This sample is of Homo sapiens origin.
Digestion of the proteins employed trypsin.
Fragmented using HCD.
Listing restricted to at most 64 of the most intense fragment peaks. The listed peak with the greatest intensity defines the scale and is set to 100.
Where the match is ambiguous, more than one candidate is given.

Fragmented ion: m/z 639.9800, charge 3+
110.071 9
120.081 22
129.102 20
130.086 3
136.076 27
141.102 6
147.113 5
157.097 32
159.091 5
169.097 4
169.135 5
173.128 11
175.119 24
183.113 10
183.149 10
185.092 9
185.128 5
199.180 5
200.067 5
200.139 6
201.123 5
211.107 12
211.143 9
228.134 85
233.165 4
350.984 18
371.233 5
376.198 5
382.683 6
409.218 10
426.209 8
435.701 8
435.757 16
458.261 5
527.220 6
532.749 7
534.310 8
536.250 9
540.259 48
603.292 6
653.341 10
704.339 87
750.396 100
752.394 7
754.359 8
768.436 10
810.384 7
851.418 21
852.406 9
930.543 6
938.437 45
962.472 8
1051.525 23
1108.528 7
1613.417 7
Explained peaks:
750.396	y6
228.134	internal-VQ
540.259	y4
938.437	b8
157.097	a2
136.076	Y immonium
175.119	y1
120.081	F immonium
653.341	y5
409.218	y3
183.149	internal-PL-CO
211.143	internal-PL
185.092	b2
110.071	H immonium
962.472	y8-H2O
810.384	b7
200.139	internal-VQ-CO
Best match: SPPEHYVQETPLMFSR, 0.90
Elemental formula: C86H128N22O26S; Mass error: +4.7 ppm; Explained intensity: 54%; Backbone bonds with an ion: 8 of 15; Neutral mass: 1916.918 Da; Order not shown by the fragments: S1-P2, P3-V7, E9-T10, F14-S15